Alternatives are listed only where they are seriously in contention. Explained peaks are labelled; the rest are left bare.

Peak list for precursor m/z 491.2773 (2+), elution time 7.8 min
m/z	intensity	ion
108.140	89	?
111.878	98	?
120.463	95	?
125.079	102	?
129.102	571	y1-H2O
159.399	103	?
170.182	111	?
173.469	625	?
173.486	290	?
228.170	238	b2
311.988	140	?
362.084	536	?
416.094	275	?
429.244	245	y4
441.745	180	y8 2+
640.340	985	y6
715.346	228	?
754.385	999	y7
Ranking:
* VKNPNPANK - 0.99
Formula: C42H72N14O13; Precursor error: -0.3 ppm; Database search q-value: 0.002; Neutral mass: 980.540 Da

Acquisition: Biological source: Schizosaccharomyces japonicus. Conditions of this sample: material: vegetative cells; genotype: Pab2-TurboID fusion; treatment: bait: Pab2-TurboID proximity labeling; extract: streptavidin enrichment of biotinylated proteins. Digest: trypsin. The instrument in this experiment was Orbitrap Fusion; ions were fragmented by HCD.